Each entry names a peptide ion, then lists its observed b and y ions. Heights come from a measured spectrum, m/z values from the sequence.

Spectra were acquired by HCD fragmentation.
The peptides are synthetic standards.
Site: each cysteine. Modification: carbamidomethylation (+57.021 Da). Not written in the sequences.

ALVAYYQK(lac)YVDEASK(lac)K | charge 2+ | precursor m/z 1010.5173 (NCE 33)
BEGIN PEAKS
147.113:44 "y1"
185.128:98 "b2"
284.197:93 "b3"
347.229:31 "y2"
355.234:36 "b4"
434.261:37 "y3"
505.298:41 "y4"
518.297:15 "b5"
681.361:9 "b6"
749.368:58 "y6"
848.436:55 "y7"
1011.499:100 "y8"
1211.615:72 "y9"
1339.674:40 "y10"
1502.737:60 "y11"
1665.801:17 "y12"
1736.838:21 "y13"
END PEAKS

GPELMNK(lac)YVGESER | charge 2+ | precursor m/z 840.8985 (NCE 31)
BEGIN PEAKS
175.119:100 "y1"
284.124:37 "b3"
304.162:7 "y2"
391.194:10 "y3"
397.208:16 "b4"
420.198:3 "y7++"
520.256:17 "y8++"
552.773:1 "b9++"
577.258:36 "y5"
676.326:27 "y6"
812.388:1 "y13++"
839.389:18 "y7"
842.408:9 "b7"
1039.505:10 "y8"
1104.539:3 "b9"
1153.548:19 "y9"
1284.589:10 "y10"
1290.604:1 "b11"
1397.673:10 "y11"
END PEAKS

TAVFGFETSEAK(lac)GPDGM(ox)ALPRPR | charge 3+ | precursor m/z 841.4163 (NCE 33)
BEGIN PEAKS
173.092:100 "b2"
175.119:31 "y1"
263.166:5 "y4++"
272.160:43 "b3"
272.172:11 "y2"
457.255:11 "y8++"
525.326:6 "y4"
591.806:10 "y11++"
691.864:5 "y12++"
727.383:19 "y13++"
791.904:8 "y14++"
835.420:11 "y15++"
885.944:21 "y16++"
913.504:24 "y8"
950.465:21 "y17++"
1023.999:10 "y18++"
1052.510:56 "y19++"
1069.484:4 "b10"
1126.039:43 "b21++"
1126.044:43 "y20++"
1175.578:9 "y21++"
1453.758:7 "y13"
END PEAKS

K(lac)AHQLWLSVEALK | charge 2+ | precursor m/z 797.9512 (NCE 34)
BEGIN PEAKS
147.113:100 "y1"
260.197:75 "y2"
331.234:60 "y3"
409.219:84 "b3"
418.724:16 "b6++"
460.277:41 "y4"
475.266:11 "b7++"
518.782:34 "b8++"
537.278:67 "b4"
559.345:10 "y5"
632.838:13 "b10++"
646.377:49 "y6"
650.362:64 "b5"
662.375:76 "y11++"
697.893:12 "y12++"
759.461:27 "y7"
836.441:69 "b6"
945.540:64 "y8"
949.525:80 "b7"
1036.557:56 "b8"
1058.625:90 "y9"
1135.626:18 "b9"
1186.683:48 "y10"
1264.668:40 "b10"
1323.742:25 "y11"
1335.706:40 "b11"
1448.790:10 "b12"
END PEAKS

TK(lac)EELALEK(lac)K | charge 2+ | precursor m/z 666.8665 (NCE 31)
BEGIN PEAKS
147.113:44 "y1"
302.171:82 "b2"
347.229:62 "y2"
431.214:36 "b3"
476.271:22 "y3"
560.256:21 "b4"
589.356:31 "y4"
616.343:16 "y9++"
660.393:40 "y5"
673.340:4 "b5"
744.377:5 "b6"
773.477:22 "y6"
902.519:35 "y7"
986.504:3 "b8"
1031.562:100 "y8"
1186.620:1 "b9"
1231.678:6 "y9"
END PEAKS

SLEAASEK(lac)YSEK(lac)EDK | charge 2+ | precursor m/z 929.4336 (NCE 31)
BEGIN PEAKS
147.113:11 "y1"
201.123:100 "b2"
262.140:24 "y2"
330.166:64 "b3"
391.182:18 "y3"
401.203:30 "b4"
472.240:16 "b5"
485.722:1 "y7++"
559.272:7 "b6"
585.780:3 "y8++"
591.298:36 "y4"
634.288:2 "b11++"
688.315:4 "b7"
693.817:3 "y10++"
720.341:19 "y5"
729.336:1 "y11++"
807.373:54 "y6"
829.376:1 "y13++"
856.381:1 "b14++"
888.431:4 "b8"
970.436:65 "y7"
1051.494:2 "b9"
1170.552:32 "y8"
1299.595:22 "y9"
1386.627:54 "y10"
1457.664:25 "y11"
1528.701:14 "y12"
1657.744:3 "y13"
END PEAKS